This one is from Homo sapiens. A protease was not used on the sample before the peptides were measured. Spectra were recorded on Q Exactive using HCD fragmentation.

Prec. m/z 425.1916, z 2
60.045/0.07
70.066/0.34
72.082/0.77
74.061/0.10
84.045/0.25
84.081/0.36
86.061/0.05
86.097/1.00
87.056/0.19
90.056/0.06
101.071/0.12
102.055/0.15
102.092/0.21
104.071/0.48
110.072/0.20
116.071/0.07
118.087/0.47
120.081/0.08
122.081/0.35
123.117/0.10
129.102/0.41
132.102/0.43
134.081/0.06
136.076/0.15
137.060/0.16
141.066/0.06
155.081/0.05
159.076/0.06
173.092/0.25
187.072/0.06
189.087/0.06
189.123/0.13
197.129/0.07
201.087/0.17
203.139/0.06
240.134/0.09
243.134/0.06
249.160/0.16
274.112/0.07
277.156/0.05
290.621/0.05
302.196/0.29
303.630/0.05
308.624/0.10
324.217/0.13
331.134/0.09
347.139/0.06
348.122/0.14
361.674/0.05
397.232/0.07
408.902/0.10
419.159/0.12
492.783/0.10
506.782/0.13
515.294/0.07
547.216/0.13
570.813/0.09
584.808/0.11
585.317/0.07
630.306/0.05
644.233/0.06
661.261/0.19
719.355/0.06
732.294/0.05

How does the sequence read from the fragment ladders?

The precursor at m/z 425.1916 with charge 2+ has a neutral mass of 848.369 Da.

b ladder, read from the N-terminal end, beginning with a proton (1.007):
b2 201.087: +200.080 = a gap that could be A + E, or C + P
b3 348.122: +147.035 = M(+15.99)
b4 419.159: +71.037 = A
b5 547.216: +128.057 = Q
b6 661.261: +114.045 = N
b7 732.294: +71.033 = A
Subtracting water and the last b ion from MH+: 99.07 = V

Result: [200.080]M(ox)AQNAV, incomplete where a mass is shown.

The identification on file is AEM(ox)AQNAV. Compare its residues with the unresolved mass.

200.080 = AE (calculated 200.080)
The peptide's calculated mass is 848.370 Da.

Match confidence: 0.99
Ion assignments: 118.09 -> y1 | 189.12 -> y2 | 201.09 -> b2 | 348.12 -> b3 | 419.16 -> b4 | 547.22 -> b5 | 661.26 -> b6 | 732.29 -> b7 | 644.23 -> b6-17 | 173.09 -> a2 | 347.14 -> int M(ox)AQ | 72.08 -> imm. V | 84.05 -> imm. E-18 | 87.06 -> imm. N | 101.07 -> imm. Q | 102.06 -> imm. E